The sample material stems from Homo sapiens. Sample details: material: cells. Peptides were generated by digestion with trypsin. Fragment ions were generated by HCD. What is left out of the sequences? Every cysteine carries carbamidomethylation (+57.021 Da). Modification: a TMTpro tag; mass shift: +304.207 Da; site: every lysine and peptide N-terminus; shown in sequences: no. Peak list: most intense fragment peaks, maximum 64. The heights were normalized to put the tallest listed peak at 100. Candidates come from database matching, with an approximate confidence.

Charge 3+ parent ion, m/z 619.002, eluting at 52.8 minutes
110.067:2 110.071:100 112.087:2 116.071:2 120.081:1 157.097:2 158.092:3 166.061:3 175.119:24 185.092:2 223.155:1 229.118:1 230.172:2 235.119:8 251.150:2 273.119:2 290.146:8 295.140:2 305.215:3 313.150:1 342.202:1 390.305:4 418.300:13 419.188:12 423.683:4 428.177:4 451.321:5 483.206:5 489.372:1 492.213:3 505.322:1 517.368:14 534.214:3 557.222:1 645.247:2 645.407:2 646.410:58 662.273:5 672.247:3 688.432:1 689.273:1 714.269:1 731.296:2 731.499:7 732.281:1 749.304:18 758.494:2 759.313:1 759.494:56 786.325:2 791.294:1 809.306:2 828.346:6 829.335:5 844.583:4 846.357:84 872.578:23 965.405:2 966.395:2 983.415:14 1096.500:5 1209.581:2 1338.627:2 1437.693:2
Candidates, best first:
  LVELIHPSQDEDR: confident
Mods: only the fixed ones
Intensity explained: 95%
Cleavages seen: 12 of 12
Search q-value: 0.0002
Organism: Homo sapiens
Residues the ladder does not order: none
Assignments:
110.071 immonium H
846.357 y(7)
646.410 b(3)
759.494 b(4)
175.119 y(1)
872.578 b(5)
749.304 y(6)
983.415 y(8)
517.368 b(2)
418.300 b(1)
419.188 y(3)
290.146 y(2)
235.119 HP internal
731.499 a(4)
828.346 y(7)-H2O
829.335 y(7)-NH3
662.273 y(5)
1096.500 y(9)
483.206 y(8)-H2O²⁺
423.683 y(7)²⁺
428.177 PSQD internal
844.583 a(5)
390.305 a(1)
305.215 whole tag
534.214 y(4)
672.247 PSQDED internal
492.213 y(8)²⁺
158.092 y(1)-NH3
1338.627 y(11)
1209.581 y(10)
645.247 y(5)-NH3
157.097 PS-CO internal
731.296 y(6)-H2O
295.140 PSQ-H2O internal
1437.693 y(12)
112.087 immonium R-NH3
965.405 y(8)-H2O
185.092 PS internal
966.395 y(8)-NH3
273.119 y(2)-NH3
251.150 IH internal
732.281 y(6)-NH3
342.202 VEL internal
229.118 VE internal
505.322 b(6)²⁺
313.150 PSQ internal
557.222 PSQDE internal
489.372 a(2)
223.155 IH-CO internal